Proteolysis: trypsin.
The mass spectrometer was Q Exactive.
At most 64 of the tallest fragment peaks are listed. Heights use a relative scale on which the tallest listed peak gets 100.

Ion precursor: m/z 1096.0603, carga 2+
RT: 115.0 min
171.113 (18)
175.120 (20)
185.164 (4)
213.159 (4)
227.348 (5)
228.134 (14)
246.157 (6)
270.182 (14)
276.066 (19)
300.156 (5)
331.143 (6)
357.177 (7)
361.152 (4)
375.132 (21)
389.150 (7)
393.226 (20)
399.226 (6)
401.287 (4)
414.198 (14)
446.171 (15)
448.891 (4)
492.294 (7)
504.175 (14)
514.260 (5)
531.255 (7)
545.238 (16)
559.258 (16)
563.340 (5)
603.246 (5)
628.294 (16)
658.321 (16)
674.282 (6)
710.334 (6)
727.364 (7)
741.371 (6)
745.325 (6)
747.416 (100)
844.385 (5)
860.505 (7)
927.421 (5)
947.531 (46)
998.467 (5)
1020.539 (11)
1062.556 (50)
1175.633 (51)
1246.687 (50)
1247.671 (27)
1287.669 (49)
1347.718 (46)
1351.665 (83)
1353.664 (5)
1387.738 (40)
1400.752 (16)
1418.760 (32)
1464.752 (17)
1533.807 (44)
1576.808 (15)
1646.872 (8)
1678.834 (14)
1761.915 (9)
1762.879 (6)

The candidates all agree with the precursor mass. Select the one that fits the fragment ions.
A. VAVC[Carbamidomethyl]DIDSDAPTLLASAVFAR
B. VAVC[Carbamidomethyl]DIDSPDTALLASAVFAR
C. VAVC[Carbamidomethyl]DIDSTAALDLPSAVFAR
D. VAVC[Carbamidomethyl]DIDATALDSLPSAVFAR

D, namely VAVC[Carbamidomethyl]DIDATALDSLPSAVFAR.

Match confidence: near certain
Fragment annotation:
171.113 → b2
175.120 → y1
246.157 → y2
270.182 → b3
276.066 → internal C[Carbamidomethyl]D
300.156 → internal IDA
331.143 → internal AVC[Carbamidomethyl]
375.132 → internal VC[Carbamidomethyl]D
389.150 → internal C[Carbamidomethyl]DI
393.226 → y3
446.171 → internal AVC[Carbamidomethyl]D
492.294 → y4
504.175 → internal C[Carbamidomethyl]DID
545.238 → b5
563.340 → y5
658.321 → b6
747.416 → y7
844.385 → b8
860.505 → y8
927.421 → b9-H2O
947.531 → y9
998.467 → b10-H2O
1062.556 → y10
1175.633 → y11
1246.687 → y12
1347.718 → y13
1400.752 → y14-H2O
1418.760 → y14
1533.807 → y15
1646.872 → y16
1761.915 → y17
Likely co-fragmented peptide: NLEGVDVLPSM[Oxidation]GANVYDILR [z=2] - b2 228.134, b3 357.177, y3 401.287, b4 414.198, b6 628.294, b7 727.364, y12 1351.665, y13 1464.752